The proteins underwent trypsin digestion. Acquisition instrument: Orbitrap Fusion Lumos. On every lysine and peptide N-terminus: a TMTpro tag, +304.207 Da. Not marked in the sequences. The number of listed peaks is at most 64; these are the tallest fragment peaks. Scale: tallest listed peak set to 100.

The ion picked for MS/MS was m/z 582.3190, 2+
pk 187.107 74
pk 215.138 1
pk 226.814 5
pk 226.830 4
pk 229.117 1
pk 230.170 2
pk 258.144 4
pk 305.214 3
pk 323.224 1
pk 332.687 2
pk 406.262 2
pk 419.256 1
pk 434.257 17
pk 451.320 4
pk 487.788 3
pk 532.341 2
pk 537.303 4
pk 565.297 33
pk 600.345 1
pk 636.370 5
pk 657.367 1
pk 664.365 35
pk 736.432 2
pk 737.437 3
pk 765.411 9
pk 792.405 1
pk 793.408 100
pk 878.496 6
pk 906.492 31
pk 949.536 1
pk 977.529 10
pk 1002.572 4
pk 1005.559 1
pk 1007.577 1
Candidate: EMVELAPA 0.99
Mods: only the fixed ones
Elemental formula: C45[13C]7H87N9[15N]2O16S
Cleavages seen: 6 of 7
Precursor neutral mass: 1162.623 Da
Stretches of unproven order: P7-A8
Fragment assignments:
y2: 187.107
int. VE: 229.117
y3: 258.144
tag ion: 305.214
a1: 406.262
b1: 434.257
a2: 537.303
b2: 565.297
a3: 636.370
b3: 664.365
a4: 765.411
b4: 793.408
a5: 878.496
b5: 906.492
a6: 949.536
b6: 977.529